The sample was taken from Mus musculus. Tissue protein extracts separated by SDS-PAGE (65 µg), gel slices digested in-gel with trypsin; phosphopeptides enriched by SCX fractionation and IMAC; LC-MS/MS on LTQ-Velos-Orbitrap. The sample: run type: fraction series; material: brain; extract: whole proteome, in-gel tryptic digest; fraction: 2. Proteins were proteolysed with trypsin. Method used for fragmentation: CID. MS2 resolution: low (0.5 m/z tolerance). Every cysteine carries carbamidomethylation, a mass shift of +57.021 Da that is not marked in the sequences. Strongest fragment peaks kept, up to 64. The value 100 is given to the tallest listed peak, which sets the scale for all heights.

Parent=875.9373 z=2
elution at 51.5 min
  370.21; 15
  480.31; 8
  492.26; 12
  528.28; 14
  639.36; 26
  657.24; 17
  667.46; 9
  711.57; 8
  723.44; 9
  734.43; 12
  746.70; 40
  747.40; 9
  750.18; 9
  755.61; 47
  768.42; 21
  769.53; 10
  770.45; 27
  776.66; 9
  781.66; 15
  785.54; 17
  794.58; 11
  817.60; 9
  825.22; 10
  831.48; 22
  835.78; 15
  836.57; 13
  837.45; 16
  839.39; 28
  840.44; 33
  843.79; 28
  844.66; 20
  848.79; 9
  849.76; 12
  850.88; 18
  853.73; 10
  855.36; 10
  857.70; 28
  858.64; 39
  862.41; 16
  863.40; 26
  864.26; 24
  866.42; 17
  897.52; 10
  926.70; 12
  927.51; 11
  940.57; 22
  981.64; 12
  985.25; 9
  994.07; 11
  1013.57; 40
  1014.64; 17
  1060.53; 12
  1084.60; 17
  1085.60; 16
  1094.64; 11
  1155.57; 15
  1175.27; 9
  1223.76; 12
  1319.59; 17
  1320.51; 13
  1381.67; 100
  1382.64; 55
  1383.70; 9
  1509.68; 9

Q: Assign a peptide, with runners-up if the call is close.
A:
1) LQQPEAASGVLEYAM(ox)K, 99%

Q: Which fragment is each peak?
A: 370.21 b3 | 528.28 y4 | 639.36 a6 or y5-H2O | 657.24 y5 | 667.46 b6 | 746.70 y14-H2O++ | 755.61 y14++ | 770.45 y6 | 981.64 b10 | 1013.57 y9 | 1014.64 y9 13C | 1084.60 y10 | 1094.64 b11 | 1155.57 y11 | 1223.76 b12 | 1381.67 y13 | 1382.64 y13 13C | 1509.68 y14

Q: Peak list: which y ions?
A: y4, y5, y6, y9, y10, y11, y13 and y14.

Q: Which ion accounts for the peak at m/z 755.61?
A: The m/z 755.61 peak is y14++, meaning the last 14 residues (QPEAASGVLEYAMK), charge 2+.